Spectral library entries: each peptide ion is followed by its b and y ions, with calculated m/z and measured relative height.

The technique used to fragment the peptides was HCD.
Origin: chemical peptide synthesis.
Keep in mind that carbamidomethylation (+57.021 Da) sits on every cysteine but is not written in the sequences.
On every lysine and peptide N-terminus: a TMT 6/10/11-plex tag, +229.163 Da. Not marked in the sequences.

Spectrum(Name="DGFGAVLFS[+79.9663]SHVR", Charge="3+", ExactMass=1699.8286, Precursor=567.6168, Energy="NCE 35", mz=np.array([677.346, 776.414, 606.308, 175.119, 889.498, 498.278, 549.287, 411.246, 665.277, 274.187, 402.219, 925.429, 345.197, 812.345, 206.127, 249.643, 463.218]), rel=np.array([1000, 550, 430, 120, 120, 100, 70, 50, 50, 40, 40, 40, 30, 30, 20, 20, 20]), ion=["b5", "b6", "b4", "y1", "b7", "y4", "b3", "y3", "y5", "y2", "b2", "y7", "b1", "y6", "y3²⁺", "y4²⁺", "y7²⁺"])

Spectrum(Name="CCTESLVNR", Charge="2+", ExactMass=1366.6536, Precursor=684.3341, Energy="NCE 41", mz=np.array([867.354, 175.119, 780.322, 980.438, 588.346, 390.201, 978.467, 550.232, 651.279, 289.162, 818.437, 388.230, 717.389, 501.314, 1079.506]), rel=np.array([1000, 830, 580, 430, 400, 320, 250, 220, 210, 160, 140, 110, 110, 90, 90]), ion=["b5", "y1", "b4", "b6", "y5", "b1", "y8", "b2", "b3", "y2", "y7", "y3", "y6", "y4", "b7"])

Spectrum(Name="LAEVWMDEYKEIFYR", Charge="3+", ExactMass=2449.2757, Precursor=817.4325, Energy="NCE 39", mz=np.array([543.334, 175.119, 642.402, 688.874, 343.254, 414.291, 598.335, 926.981, 624.353, 828.482, 1074.549, 1054.522, 485.251, 338.182, 904.948, 954.482, 983.523, 1138.589, 727.377, 811.908, 862.460, 746.388, 542.821, 959.522, 1019.003, 1203.592, 1057.058, 1084.635, 1247.699, 1376.741, 1491.768, 1366.655, 1622.809]), rel=np.array([1000, 870, 810, 780, 760, 470, 330, 320, 300, 280, 230, 210, 200, 190, 160, 120, 120, 120, 110, 100, 100, 90, 70, 70, 70, 70, 60, 40, 40, 40, 30, 20, 10]), ion=["b3", "y1", "b4", "y8²⁺", "b1", "b2", "y4", "b11²⁺", "y7²⁺", "b5", "b7", "y14²⁺", "y3", "y2", "y11²⁺", "y12²⁺", "b12²⁺", "b14²⁺", "y5", "y10²⁺", "b10²⁺", "y9²⁺", "y6²⁺", "b6", "y13²⁺", "b8", "b13²⁺", "y6", "y7", "y8", "y9", "b9", "y10"])

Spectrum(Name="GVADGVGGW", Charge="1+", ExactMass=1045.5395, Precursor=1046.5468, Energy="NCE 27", mz=np.array([572.324, 728.414, 842.457, 785.435, 629.346, 386.260, 457.297, 287.192, 661.294, 760.362]), rel=np.array([1000, 570, 250, 240, 210, 180, 160, 40, 20, 10]), ion=["b4", "b6", "b8", "b7", "b5", "b2", "b3", "b1", "y7", "y8"])

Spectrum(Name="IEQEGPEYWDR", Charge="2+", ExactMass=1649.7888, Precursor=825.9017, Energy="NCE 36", mz=np.array([175.119, 472.297, 343.254, 922.405, 729.398, 639.289, 786.419, 1012.515, 600.355, 1308.549, 1175.578, 1179.506, 476.225, 865.384, 1051.448, 290.146, 1476.684, 883.472]), rel=np.array([1000, 430, 420, 380, 360, 340, 280, 270, 250, 120, 100, 100, 90, 80, 80, 70, 50, 20]), ion=["y1", "b2", "b1", "y7", "b4", "y4", "b5", "b7", "b3", "y10", "b8", "y9", "y3", "y6", "y8", "y2", "b10", "b6"])

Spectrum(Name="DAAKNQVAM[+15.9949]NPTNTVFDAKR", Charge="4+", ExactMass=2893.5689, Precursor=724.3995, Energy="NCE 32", mz=np.array([302.211, 593.353, 543.819, 628.872, 689.388, 345.197, 175.119, 422.768, 479.790, 759.411, 702.389, 746.409, 590.338, 603.414, 855.446, 416.234, 359.724, 433.258, 487.271, 533.316, 907.493, 482.793, 865.509, 819.927, 266.692, 640.862, 904.980, 459.928, 827.121, 858.461, 915.483]), rel=np.array([1000, 620, 590, 390, 280, 170, 150, 150, 140, 140, 120, 110, 90, 70, 70, 60, 50, 50, 50, 50, 50, 40, 40, 30, 20, 20, 20, 10, 10, 10, 10]), ion=["y3²⁺", "b7²⁺", "b6²⁺", "b8²⁺", "y10²⁺", "b1", "y1", "b4²⁺", "b5²⁺", "b10²⁺", "b9²⁺", "y11²⁺", "y8²⁺", "y3", "y13²⁺", "b2", "y4²⁺", "y5²⁺", "b3", "y7²⁺", "b19³⁺", "y6²⁺", "y5", "y12²⁺", "y2²⁺", "y9²⁺", "y14²⁺", "y10³⁺", "y18³⁺", "b12²⁺", "b13²⁺"])

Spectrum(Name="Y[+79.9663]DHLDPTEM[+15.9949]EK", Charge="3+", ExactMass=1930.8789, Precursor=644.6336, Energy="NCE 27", mz=np.array([477.202, 490.252, 953.397, 979.497, 640.773, 652.354, 363.147, 547.766, 376.276, 419.689, 505.318, 714.291, 725.286, 781.396, 576.252, 838.370, 525.728, 588.227, 778.812, 1094.524, 326.681, 604.307, 672.837, 882.444, 441.726]), rel=np.array([1000, 770, 300, 200, 140, 130, 90, 90, 80, 80, 70, 60, 60, 60, 50, 50, 40, 40, 40, 40, 20, 20, 20, 20, 10]), ion=["b5²⁺", "y6²⁺", "b5", "y6", "b8²⁺", "y3", "b3²⁺", "y7²⁺", "y1", "b4²⁺", "y2", "b9²⁺", "b3", "y4", "b7²⁺", "b4", "b6²⁺", "b2", "b10²⁺", "y7", "y3²⁺", "y8²⁺", "y9²⁺", "y5", "y5²⁺"])

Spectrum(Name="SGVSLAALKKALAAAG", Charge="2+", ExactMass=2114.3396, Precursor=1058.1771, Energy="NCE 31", mz=np.array([985.142, 949.624, 1020.661, 914.105, 857.563, 822.045, 473.292, 744.445, 815.482, 830.530, 673.408, 900.080, 1187.788, 560.324, 1371.909, 1442.946, 928.567, 1285.824, 1300.872, 317.202, 374.224, 686.458, 643.416]), rel=np.array([1000, 920, 820, 730, 480, 330, 140, 130, 110, 110, 100, 90, 90, 80, 80, 70, 60, 60, 50, 40, 40, 40, 30]), ion=["b14²⁺", "b13²⁺", "b15²⁺", "b12²⁺", "b11²⁺", "b10²⁺", "b3", "b6", "b7", "y7", "b5", "y15²⁺", "y8", "b4", "y10", "y11", "b8", "b9", "y9", "b1", "b2", "y10²⁺", "b9²⁺"])

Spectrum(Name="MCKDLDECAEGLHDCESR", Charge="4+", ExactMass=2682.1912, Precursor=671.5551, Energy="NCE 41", mz=np.array([611.322, 497.267, 666.251, 551.224, 675.844, 402.159, 262.151, 803.310, 755.859, 884.409, 791.377, 175.119, 855.899, 973.416, 553.809, 439.753, 361.211, 916.394, 1102.458, 391.194, 521.241, 458.701, 487.211, 993.526, 1221.637]), rel=np.array([1000, 720, 650, 540, 510, 470, 420, 420, 410, 340, 220, 200, 200, 200, 180, 90, 70, 60, 60, 50, 40, 30, 30, 30, 30]), ion=["b6²⁺", "b4²⁺", "y5", "y4", "b7²⁺", "y6²⁺", "y2", "y6", "b8²⁺", "b11²⁺", "b9²⁺", "y1", "b10²⁺", "y8", "b5²⁺", "b3²⁺", "b1", "y7", "y9", "y3", "b2", "y7²⁺", "y8²⁺", "b4", "b6"])

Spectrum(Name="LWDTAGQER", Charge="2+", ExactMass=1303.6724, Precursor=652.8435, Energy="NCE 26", mz=np.array([644.361, 661.326, 962.433, 343.254, 175.119, 1130.568, 816.445, 776.353, 745.408, 1001.525, 529.334, 873.467, 560.279, 489.242, 304.162, 432.220]), rel=np.array([1000, 970, 450, 350, 310, 270, 180, 140, 120, 120, 100, 100, 50, 40, 20, 10]), ion=["b3", "y6", "y8", "b1", "y1", "b8", "b5", "y7", "b4", "b7", "b2", "b6", "y5", "y4", "y2", "y3"])

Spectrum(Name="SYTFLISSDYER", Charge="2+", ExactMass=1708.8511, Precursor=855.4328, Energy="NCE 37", mz=np.array([467.225, 175.119, 841.466, 728.382, 317.202, 581.313, 1243.641, 480.266, 954.550, 1230.600, 756.316, 869.400, 1129.552, 982.484, 1393.663, 1535.747, 1041.582, 304.162, 669.284]), rel=np.array([1000, 740, 660, 560, 390, 360, 260, 240, 220, 190, 150, 150, 150, 130, 130, 130, 70, 60, 50]), ion=["y3", "y1", "b5", "b4", "b1", "b3", "b9", "b2", "b6", "y10", "y6", "y7", "y9", "y8", "y11", "b11", "b7", "y2", "y5"])